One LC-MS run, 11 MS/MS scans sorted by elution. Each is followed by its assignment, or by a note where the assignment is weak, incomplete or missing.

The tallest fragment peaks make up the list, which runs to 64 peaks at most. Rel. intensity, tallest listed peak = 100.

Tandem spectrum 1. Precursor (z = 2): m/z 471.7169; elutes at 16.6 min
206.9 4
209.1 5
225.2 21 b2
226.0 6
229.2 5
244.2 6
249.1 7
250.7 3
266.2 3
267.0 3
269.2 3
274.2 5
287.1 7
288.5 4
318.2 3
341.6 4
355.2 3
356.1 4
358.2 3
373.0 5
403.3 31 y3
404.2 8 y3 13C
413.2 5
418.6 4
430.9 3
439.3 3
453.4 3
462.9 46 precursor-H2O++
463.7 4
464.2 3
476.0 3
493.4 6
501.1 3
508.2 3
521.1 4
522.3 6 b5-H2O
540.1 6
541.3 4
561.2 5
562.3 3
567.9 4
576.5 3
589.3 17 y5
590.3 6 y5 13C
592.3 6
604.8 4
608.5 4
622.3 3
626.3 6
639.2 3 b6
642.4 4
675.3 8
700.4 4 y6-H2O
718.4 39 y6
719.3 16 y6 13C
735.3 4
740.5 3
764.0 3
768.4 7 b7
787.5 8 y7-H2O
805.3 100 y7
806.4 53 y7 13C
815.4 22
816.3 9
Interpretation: HSEADVER
Reliability: 99%
Molecular formula: C37H59N13O16 | Matched intensity: 62% | Bond coverage: 6 of 7 | Protein's organism: Arabidopsis thaliana | Observed mass: 941.419 Da | Peptide ends: one end was not made by the enzyme | Stretches of unproven order: A4-D5

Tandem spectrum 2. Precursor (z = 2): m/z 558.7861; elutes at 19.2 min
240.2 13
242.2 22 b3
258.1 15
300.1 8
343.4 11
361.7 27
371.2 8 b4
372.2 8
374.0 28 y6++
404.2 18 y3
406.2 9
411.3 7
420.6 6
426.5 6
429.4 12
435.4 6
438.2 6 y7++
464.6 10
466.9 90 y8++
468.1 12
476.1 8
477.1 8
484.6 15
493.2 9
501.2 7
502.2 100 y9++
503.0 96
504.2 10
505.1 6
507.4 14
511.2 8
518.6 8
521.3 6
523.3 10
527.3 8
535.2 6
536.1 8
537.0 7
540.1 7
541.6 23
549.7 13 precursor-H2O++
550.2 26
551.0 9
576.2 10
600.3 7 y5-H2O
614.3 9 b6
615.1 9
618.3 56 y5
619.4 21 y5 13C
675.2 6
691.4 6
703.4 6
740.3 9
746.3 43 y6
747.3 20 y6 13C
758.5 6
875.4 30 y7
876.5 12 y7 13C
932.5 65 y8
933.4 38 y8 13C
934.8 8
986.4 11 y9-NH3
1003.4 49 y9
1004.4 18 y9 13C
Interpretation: IAGEKDVNDR
Reliability: 99%
Molecular formula: C45H77N15O18 | Matched intensity: 57% | Bond coverage: 7 of 9 | Observed mass: 1115.558 Da | Peptide ends: one end was not made by the enzyme | Stretches of unproven order: N8-R10

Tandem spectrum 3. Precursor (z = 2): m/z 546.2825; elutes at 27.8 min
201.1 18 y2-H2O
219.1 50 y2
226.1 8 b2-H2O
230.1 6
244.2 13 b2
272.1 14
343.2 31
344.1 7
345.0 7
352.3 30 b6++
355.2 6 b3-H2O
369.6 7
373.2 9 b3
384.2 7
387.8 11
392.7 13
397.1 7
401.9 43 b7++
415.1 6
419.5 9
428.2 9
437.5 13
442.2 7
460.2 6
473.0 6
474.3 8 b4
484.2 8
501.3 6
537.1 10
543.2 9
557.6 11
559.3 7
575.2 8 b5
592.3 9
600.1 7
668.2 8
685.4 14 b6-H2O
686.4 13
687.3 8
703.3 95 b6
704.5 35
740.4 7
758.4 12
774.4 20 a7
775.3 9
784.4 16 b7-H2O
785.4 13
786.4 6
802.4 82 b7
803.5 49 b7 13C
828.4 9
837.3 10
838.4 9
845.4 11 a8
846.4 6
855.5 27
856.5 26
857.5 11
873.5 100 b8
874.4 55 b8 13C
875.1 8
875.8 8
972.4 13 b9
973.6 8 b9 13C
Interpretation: DKETTQVAVT
Reliability: 99%
Molecular formula: C45H78N12O19 | Matched intensity: 59% | Bond coverage: 8 of 9 | Observed mass: 1090.550 Da | Peptide ends: one end was not made by the enzyme | Stretches of unproven order: D1-K2

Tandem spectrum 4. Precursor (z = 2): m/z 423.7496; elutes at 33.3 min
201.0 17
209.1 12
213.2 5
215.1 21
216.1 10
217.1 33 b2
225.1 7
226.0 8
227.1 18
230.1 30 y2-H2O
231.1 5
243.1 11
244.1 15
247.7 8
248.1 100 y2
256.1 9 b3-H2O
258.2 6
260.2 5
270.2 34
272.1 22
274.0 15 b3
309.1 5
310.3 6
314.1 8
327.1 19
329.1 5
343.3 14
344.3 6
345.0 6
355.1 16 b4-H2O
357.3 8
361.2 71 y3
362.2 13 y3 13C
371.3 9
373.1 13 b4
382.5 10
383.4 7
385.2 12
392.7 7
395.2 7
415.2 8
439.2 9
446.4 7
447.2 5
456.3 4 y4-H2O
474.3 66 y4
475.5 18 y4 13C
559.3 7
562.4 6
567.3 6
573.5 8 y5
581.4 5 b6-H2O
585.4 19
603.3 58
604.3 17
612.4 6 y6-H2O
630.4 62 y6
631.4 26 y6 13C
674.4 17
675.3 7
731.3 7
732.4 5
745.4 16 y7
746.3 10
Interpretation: TDGVILTK
Reliability: 99%
Molecular formula: C37H67N9O13 | Matched intensity: 49% | Bond coverage: 6 of 7 | Observed mass: 845.485 Da | Peptide ends: one end was not made by the enzyme | Stretches of unproven order: T7-K8

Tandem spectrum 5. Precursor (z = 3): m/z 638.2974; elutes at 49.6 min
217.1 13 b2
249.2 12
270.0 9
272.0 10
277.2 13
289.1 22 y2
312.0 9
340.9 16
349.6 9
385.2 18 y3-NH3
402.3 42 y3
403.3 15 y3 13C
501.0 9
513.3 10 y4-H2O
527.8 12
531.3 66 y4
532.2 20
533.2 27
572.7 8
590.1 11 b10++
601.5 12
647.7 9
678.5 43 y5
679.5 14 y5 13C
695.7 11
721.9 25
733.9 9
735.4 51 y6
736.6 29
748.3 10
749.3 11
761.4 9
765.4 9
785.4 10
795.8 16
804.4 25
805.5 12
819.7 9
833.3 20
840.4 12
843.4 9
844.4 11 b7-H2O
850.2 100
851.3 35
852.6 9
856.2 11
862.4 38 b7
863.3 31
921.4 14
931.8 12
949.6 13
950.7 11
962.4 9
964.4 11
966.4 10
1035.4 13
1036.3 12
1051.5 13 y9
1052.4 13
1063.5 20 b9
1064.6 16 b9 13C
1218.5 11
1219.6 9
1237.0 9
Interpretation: SELRDFNSNN(+0.98)GFELNR
Reliability: 98%
Molecular formula: C80H121N25O30 | Matched intensity: 35% | Bond coverage: 8 of 15 | Observed mass: 1911.870 Da | Stretches of unproven order: S1-E2, L3-N7, S8-N9, N15-R16

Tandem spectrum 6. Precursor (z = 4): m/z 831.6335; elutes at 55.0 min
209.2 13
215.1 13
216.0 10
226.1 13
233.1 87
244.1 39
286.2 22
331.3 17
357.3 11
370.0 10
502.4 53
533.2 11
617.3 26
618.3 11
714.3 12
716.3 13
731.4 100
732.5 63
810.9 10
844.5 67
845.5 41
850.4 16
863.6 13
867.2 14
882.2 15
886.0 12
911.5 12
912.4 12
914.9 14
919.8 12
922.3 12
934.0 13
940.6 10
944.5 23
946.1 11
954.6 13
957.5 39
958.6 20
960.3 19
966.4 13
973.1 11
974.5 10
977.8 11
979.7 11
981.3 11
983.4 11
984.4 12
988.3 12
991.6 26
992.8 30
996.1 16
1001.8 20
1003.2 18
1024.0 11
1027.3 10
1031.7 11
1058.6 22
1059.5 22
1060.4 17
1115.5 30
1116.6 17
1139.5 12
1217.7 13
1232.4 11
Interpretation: unknown
Observed mass: 3322.505 Da

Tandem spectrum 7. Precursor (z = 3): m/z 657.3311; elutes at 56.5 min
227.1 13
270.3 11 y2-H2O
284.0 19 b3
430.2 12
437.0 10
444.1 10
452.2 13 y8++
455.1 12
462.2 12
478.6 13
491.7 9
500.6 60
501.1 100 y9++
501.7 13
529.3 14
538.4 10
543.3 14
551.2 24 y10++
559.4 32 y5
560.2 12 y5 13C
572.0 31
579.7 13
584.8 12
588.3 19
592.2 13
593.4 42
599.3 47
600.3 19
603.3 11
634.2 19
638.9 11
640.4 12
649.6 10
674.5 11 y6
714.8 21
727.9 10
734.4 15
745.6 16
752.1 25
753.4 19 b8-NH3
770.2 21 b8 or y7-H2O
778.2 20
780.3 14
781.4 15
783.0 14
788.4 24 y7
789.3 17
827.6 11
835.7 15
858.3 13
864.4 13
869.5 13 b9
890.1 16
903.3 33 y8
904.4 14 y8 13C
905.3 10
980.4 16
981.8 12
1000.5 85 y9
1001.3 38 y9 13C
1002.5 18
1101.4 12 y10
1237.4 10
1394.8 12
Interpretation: AIVNSDLGVTPN(+0.98)NDGDVIR
Reliability: 60%
Could also be: AIVNSDLGVTPNN(+0.98)DGDVIR - 35%
Observed mass: 1968.971 Da

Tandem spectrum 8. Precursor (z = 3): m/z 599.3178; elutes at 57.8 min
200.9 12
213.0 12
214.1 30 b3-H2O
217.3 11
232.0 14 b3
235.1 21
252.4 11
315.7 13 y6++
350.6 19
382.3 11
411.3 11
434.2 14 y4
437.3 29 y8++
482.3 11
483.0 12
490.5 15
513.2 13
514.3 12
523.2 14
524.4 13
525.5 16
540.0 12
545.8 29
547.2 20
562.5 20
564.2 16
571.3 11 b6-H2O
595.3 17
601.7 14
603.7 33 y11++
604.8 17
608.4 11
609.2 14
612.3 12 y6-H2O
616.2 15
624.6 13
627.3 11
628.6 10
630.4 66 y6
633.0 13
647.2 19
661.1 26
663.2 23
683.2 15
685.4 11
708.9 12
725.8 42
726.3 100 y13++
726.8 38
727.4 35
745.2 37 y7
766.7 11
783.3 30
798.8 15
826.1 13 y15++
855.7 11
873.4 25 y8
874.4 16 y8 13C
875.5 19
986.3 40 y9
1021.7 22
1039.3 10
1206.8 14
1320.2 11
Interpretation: GSSIMLGYLKDPVGTEK via the M+1 peak
Reliability: 99%
Molecular formula: C79H131N19O26S | Matched intensity: 36% | Bond coverage: 9 of 16 | Observed mass: 1794.932 Da (M+1 peak) | Stretches of unproven order: G1-S2, M5-L6, G7-Y8, P12-V13, G14-K17

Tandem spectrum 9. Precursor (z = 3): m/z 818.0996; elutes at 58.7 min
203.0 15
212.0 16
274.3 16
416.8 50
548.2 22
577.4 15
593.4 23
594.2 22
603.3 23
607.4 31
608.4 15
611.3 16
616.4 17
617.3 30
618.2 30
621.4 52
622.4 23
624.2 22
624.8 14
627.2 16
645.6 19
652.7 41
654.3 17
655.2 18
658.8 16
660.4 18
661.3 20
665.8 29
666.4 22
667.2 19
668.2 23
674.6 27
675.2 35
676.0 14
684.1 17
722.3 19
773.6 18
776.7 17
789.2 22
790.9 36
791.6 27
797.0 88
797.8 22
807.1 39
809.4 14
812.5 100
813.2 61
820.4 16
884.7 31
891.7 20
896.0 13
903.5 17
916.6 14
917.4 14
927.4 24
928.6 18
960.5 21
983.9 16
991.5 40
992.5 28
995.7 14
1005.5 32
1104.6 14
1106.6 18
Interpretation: no confident match
Observed mass: 2451.277 Da

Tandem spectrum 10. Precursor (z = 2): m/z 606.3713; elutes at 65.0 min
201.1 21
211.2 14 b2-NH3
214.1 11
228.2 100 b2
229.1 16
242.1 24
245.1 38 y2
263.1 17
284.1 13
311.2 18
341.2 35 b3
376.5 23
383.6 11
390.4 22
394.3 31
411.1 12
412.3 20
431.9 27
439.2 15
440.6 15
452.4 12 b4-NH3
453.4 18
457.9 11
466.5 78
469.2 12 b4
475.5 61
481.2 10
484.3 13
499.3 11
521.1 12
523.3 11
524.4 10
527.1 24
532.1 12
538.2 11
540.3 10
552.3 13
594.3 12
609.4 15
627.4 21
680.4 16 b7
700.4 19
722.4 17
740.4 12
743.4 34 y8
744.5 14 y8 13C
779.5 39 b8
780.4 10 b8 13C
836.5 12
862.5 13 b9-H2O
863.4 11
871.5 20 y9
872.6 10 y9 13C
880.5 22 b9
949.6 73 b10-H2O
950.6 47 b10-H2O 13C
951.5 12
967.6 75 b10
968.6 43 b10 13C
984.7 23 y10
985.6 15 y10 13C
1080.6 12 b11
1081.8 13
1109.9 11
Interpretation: LNLKPGGVTSLL
Reliability: 99%
Molecular formula: C55H98N14O16 | Matched intensity: 47% | Bond coverage: 8 of 11 | Observed mass: 1210.728 Da | Peptide ends: one end was not made by the enzyme | Stretches of unproven order: L1-N2, P5-G7

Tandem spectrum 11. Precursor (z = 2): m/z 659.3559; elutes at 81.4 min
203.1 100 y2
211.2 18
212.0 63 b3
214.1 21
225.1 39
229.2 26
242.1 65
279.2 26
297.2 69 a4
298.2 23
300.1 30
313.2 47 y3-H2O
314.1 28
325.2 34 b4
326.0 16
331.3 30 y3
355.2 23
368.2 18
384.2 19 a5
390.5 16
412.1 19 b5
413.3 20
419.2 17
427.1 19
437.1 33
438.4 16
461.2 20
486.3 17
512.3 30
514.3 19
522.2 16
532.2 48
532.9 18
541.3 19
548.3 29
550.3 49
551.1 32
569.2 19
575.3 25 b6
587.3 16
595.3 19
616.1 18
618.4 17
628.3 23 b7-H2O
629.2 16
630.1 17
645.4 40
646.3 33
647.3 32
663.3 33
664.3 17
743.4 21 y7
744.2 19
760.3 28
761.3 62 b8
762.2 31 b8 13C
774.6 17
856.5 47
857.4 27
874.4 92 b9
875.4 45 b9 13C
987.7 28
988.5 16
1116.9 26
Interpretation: GGPISYADIIQLA
Reliability: 99%
Molecular formula: C60H96N14O19 | Matched intensity: 35% | Bond coverage: 8 of 12 | Observed mass: 1316.697 Da | Peptide ends: one end was not made by the enzyme | Stretches of unproven order: G1-P3, A7-D8, L12-A13

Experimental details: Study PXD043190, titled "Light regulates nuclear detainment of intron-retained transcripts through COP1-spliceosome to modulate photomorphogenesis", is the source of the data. Taxonomy: Arabidopsis thaliana. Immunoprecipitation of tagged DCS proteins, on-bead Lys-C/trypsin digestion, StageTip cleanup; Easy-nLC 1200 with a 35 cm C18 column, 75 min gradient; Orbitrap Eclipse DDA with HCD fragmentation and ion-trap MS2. The sample: genotype: DCS5 overexpression (YFP tag); treatment: immunoprecipitation bait DCS5 (YFP tag). Enzyme: trypsin. Frag. method: HCD. Fragment tolerance: 0.5 m/z.